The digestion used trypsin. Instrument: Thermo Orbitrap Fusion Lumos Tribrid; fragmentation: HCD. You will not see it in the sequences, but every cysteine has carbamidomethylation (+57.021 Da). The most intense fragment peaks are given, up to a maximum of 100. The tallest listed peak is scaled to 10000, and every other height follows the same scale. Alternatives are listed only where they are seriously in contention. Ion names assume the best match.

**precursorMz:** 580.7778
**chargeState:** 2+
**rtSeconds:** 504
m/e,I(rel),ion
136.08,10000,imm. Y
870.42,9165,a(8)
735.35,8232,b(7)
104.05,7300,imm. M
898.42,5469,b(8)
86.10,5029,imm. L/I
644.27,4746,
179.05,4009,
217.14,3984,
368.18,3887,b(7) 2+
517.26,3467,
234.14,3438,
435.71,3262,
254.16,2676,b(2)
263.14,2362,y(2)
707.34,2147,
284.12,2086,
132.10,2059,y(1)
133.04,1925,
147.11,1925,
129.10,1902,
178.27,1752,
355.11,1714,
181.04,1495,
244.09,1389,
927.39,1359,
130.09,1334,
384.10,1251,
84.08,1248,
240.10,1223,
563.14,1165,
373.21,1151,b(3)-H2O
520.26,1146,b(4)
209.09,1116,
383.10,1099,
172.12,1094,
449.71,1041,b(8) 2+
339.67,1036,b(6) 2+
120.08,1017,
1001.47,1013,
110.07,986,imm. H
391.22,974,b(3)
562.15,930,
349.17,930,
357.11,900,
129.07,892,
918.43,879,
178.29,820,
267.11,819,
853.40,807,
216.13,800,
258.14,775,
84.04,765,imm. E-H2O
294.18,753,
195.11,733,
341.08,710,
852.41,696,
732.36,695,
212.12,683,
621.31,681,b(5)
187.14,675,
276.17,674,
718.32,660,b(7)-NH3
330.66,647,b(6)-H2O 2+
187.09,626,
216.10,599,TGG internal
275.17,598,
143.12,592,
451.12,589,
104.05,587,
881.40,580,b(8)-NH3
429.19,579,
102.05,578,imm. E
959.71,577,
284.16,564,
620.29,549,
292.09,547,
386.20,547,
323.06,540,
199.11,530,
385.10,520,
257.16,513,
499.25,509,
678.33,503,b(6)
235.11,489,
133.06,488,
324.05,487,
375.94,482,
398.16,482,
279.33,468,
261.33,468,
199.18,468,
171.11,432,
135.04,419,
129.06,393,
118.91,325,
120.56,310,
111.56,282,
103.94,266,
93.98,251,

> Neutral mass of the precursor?
1159.541 Da, which is the difference m/z − 1.00728 multiplied by 2.

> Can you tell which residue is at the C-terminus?
That is leucine or isoleucine (L/I).

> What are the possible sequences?
1. RPHETGGYML (confidence 99%)

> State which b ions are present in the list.
b2, b3, b4, b5, b6, b7 and b8.

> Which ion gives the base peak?
Peak m/z 136.08 -> imm. Y: the immonium ion of tyrosine.

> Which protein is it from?
Fibronectin (FN1, P02751), residues 156 to 165.